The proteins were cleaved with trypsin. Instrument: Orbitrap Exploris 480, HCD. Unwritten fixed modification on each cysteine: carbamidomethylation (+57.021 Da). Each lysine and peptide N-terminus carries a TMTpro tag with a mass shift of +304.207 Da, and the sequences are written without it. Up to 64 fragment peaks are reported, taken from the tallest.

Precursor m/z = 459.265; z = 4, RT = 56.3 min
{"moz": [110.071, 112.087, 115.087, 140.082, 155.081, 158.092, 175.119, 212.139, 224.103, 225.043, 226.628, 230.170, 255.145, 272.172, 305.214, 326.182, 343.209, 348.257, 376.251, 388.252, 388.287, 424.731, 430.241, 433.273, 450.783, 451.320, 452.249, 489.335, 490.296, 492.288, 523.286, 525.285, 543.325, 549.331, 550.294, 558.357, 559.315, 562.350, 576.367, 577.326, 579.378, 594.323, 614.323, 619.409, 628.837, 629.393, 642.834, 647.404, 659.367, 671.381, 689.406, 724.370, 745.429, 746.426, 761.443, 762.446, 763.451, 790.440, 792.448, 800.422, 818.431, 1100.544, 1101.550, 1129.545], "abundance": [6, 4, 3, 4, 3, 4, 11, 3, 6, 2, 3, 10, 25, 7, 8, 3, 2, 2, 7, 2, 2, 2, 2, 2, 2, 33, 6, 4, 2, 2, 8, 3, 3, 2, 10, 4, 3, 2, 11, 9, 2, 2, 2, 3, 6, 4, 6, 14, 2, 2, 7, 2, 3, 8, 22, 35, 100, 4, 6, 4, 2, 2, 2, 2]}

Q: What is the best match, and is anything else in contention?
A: ASNDRPPGAGGVK
ID confidence: near certain, 99%

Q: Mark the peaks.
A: y1 (451.320), b1 (376.251), b3 (577.326), b5(2+) (424.731), b8(2+) (550.294), b10(2+) (614.323), b11(2+) (642.834), y4-NH3 (647.404), b3-H2O (559.315), a1 (348.257), a3 (549.331), immonium R-NH3 (112.087), intact tag (305.214)

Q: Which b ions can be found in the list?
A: b1, b3, b5, b8, b10 and b11.